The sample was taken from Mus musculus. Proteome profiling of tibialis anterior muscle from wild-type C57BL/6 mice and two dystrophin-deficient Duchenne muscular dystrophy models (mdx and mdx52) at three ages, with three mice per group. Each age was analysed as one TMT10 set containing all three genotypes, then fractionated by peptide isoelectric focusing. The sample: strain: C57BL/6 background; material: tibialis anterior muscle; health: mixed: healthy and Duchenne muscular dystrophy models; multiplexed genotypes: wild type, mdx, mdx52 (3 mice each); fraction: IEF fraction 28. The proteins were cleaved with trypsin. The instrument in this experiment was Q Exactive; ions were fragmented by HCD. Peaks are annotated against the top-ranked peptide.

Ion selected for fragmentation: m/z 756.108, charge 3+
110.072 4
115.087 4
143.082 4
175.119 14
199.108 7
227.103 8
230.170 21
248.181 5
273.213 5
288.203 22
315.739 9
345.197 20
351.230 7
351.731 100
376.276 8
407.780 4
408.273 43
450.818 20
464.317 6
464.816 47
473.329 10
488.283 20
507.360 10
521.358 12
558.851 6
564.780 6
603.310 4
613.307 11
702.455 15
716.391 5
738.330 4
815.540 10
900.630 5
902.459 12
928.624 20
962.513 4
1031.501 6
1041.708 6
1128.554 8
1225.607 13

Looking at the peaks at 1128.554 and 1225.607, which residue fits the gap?
Delta = 97.053; match: proline (P) (residue mass 97.053).

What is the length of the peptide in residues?
A total of 16 residues.

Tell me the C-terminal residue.
Residue: arginine (R).

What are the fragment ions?
175.119 (y1), 199.108 (PE-CO internal), 227.103 (PE internal), 230.170 (cleaved tag), 288.203 (y2), 351.731 (b2^2), 408.273 (b3^2), 464.816 (b4^2), 488.283 (y4), 521.358 (b5^2), 564.780 (y10^2), 603.310 (y5), 613.307 (y11^2), 702.455 (b2), 716.391 (y6), 815.540 (b3), 900.630 (a4), 902.459 (y8), 928.624 (b4), 1031.501 (y9), 1041.708 (b5), 1128.554 (y10), 1225.607 (y11)

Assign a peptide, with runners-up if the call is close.
(+229.16)-K(+229.16)DILIPPEGELDAELR
Match confidence: 99%